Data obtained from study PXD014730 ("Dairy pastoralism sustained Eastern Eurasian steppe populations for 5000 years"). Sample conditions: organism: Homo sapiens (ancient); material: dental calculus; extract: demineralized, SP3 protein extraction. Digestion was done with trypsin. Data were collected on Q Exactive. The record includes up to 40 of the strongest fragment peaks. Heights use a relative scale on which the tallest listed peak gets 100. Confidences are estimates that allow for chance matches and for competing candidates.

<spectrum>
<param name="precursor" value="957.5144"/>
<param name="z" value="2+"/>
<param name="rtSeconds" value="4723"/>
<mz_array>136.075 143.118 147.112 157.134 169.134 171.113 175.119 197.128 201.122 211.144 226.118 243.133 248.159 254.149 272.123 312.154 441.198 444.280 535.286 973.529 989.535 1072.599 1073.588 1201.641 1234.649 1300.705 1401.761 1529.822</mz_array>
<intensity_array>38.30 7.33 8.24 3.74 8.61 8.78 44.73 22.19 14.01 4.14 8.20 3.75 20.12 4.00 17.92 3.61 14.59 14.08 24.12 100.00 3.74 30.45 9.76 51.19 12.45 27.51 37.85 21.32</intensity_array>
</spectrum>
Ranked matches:
  EAALGATVEVPLLDGTTTR 0.99
PTMs: none
Chemical formula: C82H140N22O30
Error: +1.9 ppm
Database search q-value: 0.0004
Precursor neutral mass: 1913.014 Da
Residues the ladder does not order: E1-A3, G5-A6, P11-D14, G15-T18
Fragment assignments:
m/z 175.119: y1
m/z 535.286: y5
m/z 973.529: y9
m/z 1072.599: y10
m/z 1201.641: y11
m/z 1300.705: y12
m/z 1401.761: y13
m/z 1529.822: y15
m/z 272.123: b3
m/z 143.118: int LG-CO
m/z 169.134: int VP-CO
m/z 171.113: int LG
m/z 197.128: int VP
m/z 201.122: int TV
m/z 211.144: int PL